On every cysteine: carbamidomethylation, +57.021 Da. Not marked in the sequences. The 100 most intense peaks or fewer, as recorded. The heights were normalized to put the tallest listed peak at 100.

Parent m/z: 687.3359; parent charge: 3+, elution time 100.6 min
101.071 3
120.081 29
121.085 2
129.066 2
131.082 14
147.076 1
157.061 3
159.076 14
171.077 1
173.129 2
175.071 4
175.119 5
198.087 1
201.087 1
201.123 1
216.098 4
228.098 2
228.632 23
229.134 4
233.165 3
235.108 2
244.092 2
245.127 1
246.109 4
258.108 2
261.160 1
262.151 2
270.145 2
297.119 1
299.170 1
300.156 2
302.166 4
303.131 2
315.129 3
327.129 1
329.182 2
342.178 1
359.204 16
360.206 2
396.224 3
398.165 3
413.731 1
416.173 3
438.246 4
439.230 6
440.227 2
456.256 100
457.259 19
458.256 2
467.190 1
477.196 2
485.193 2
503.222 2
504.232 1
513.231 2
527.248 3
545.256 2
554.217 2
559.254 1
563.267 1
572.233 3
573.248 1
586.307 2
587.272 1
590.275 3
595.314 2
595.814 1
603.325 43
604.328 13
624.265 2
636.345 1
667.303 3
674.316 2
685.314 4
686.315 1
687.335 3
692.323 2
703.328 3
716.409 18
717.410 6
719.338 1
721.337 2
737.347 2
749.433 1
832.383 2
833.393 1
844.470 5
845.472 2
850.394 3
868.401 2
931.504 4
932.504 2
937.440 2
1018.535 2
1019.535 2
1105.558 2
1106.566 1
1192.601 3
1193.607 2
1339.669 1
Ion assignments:
* 101.071 = immonium Q
* 120.081 = immonium F
* 121.085 = immonium F+i
* 131.082 = a2
* 147.076 = int. SS-CO
* 157.061 = int. SS-H2O
* 159.076 = b2
* 173.129 = int. SL-CO
* 175.071 = int. SS
* 175.119 = y1
* 198.087 = int. SQ-H2O
* 201.123 = int. SL
* 216.098 = int. SQ
* 228.098 = b3-H2O
* 228.632 = y4^2
* 229.134 = y4^2+i
* 233.165 = int. LF-CO
* 235.108 = int. FS
* 245.127 = y2-NH3
* 246.109 = b3
* 261.160 = int. LF
* 262.151 = y2
* 302.166 = y5^2
* 303.131 = int. SSQ
* 315.129 = b4-H2O
* 329.182 = int. SQL
* 342.178 = y3-NH3
* 359.204 = y3
* 360.206 = y3+i
* 413.731 = y7-H2O^2
* 438.246 = y4-H2O
* 439.230 = y4-NH3
* 456.256 = y4
* 457.259 = y4+i
* 603.325 = y5
* 604.328 = y5+i
* 687.335 = precursor^3
* 703.328 = b8-H2O
* 716.409 = y6
* 717.410 = y6+i
* 721.337 = b8
* 844.470 = y7
* 845.472 = y7+i
* 850.394 = b9-H2O
* 868.401 = b9
* 931.504 = y8
* 932.504 = y8+i
* 1018.535 = y9
* 1019.535 = y9+i
* 1105.558 = y10
* 1106.566 = y10+i
* 1192.601 = y11
* 1193.607 = y11+i
* 1339.669 = y12
Candidate: SASSTSSLFSSSSQLFPPSR
Conf.: very strong, 99%
PTMs: none; Mass error: +0.0 ppm; Explained intensity: 83%; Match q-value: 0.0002; Protein: Pumilio homolog 2 (PUM2, Q8TB72); Protein positions: 675-694; Taxon: Homo sapiens; Precursor neutral mass: 2058.986 Da; Residues whose order the peaks leave open: S1-A2, S4-L8

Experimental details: Organism(s): Homo sapiens. Proteins were cut into peptides with trypsin. Mass spectrometer Q Exactive HF, fragmentation HCD.